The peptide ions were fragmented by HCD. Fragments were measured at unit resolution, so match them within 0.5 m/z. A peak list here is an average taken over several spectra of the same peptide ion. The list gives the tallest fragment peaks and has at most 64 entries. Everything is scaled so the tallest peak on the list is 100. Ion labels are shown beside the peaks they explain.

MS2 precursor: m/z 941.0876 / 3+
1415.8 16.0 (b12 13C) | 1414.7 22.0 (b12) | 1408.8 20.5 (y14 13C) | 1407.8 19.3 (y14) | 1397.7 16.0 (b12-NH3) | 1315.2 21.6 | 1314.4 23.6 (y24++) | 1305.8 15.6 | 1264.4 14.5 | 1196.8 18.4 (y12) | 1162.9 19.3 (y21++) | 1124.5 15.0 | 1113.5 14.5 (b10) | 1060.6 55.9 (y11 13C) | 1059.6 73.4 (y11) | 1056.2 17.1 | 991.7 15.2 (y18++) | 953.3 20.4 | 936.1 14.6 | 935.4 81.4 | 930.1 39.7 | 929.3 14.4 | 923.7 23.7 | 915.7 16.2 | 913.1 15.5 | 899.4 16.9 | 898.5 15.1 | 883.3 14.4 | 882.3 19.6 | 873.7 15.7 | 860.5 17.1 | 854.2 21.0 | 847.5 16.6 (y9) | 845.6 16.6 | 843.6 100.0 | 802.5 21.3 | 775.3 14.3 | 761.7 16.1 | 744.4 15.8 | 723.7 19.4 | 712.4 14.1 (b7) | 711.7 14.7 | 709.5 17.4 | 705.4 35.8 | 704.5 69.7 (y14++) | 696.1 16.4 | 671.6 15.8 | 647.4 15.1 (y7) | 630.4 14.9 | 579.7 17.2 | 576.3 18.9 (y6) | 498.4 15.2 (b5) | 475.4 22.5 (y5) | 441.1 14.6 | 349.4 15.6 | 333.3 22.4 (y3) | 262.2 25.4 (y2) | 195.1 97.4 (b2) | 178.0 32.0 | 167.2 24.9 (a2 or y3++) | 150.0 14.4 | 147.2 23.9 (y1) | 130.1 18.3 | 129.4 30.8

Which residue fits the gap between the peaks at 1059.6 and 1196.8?
The distance between the peaks is 137.2, which fits the residue mass of histidine (H), 137.1.

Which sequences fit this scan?
GHTDSVDQLC(cam)WDPNHPDTVATAAADK [almost certain]

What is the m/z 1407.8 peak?
The m/z 1407.8 peak is y14, meaning the last 14 residues (PNHPDTVATAAADK), charge 1+.